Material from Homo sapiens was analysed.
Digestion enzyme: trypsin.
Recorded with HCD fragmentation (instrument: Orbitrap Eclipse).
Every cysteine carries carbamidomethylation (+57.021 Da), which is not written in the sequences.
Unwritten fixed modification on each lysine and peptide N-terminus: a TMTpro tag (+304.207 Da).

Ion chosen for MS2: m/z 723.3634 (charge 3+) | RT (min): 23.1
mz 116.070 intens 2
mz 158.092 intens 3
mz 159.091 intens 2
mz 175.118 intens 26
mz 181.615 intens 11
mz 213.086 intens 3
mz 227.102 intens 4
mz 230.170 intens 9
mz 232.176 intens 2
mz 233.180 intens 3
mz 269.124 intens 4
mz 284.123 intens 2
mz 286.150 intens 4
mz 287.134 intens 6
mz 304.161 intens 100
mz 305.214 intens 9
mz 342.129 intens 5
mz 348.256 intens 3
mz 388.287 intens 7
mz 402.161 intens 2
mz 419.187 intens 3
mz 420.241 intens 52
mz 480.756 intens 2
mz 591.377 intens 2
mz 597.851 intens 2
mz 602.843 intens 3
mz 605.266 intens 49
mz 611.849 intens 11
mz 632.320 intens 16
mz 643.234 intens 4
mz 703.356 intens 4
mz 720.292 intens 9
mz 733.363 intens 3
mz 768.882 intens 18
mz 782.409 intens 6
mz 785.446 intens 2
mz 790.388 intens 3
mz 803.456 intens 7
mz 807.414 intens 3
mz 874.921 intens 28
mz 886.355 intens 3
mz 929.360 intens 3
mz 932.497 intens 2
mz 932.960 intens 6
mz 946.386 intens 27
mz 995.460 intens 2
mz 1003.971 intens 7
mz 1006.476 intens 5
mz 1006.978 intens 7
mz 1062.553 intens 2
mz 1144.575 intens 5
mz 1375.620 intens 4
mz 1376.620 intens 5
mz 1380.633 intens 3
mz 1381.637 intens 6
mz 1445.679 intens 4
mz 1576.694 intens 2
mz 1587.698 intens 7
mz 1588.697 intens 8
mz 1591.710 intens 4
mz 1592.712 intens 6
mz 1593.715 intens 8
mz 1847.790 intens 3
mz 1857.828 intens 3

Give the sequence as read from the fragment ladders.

The precursor ion at m/z 723.3634 carries charge 3+, so its neutral mass is 2167.068 Da.

The y series is read from the C-terminus and starts from water plus a proton (19.018):
y1 175.118: +156.100 = R
y2 304.161: +129.043 = E
y3 419.187: +115.026 = D
y4 605.266: +186.079 = W
y5 720.292: +115.026 = D
y7 946.386: +226.094 = a gap (could be E + P, in either order)
Last y ion to MH+: 1221.69 = a gap, left open

Reading from the N-terminal end, the b series starts at a proton (1.007):
b1 420.241: +419.234 = D with the terminal +304.21
b3 632.320: +212.079 = a gap (could be D + P, in either order)
b4 703.356: +71.036 = A
b5 790.388: +87.032 = S

b 790.388 plus y 946.386 differs from the neutral mass plus two protons by 432.31 = K(+304.21)

Reading, N- to C-terminus: D<212.079>ASK<226.094>DWDER (unresolved stretches are given as masses).

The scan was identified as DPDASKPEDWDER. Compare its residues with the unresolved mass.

PD accounts for the 212.079 gap (calc. 212.080).
PE accounts for the 226.094 gap (calc. 226.095).
Its calculated mass is 2167.068 Da, and the precursor gives 2167.068.

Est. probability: 99%
Assignments:
y(2): 304.16
b(1): 420.24
y(4): 605.27
y(12)^2: 874.92
y(7): 946.39
y(1): 175.12
y(10)^2: 768.88
b(3): 632.32
b(6)^2: 611.85
tag ion: 305.21
y(5): 720.29
internal PDASK: 803.46
y(2)-17: 287.13
b(9)^2: 782.41
b(11)^2: 932.96
internal PED: 342.13
internal PEDWD: 643.23
internal PE: 227.10
b(4): 703.36
y(2)-18: 286.15
y(3): 419.19
internal PD: 213.09
y(1)-17: 158.09
b(5): 790.39
y(7)-17: 929.36
b(6)-18^2: 602.84
y(9)^2: 733.36
y(3)-17: 402.16
internal PDA: 284.12
W immonium: 159.09
internal ASK: 591.38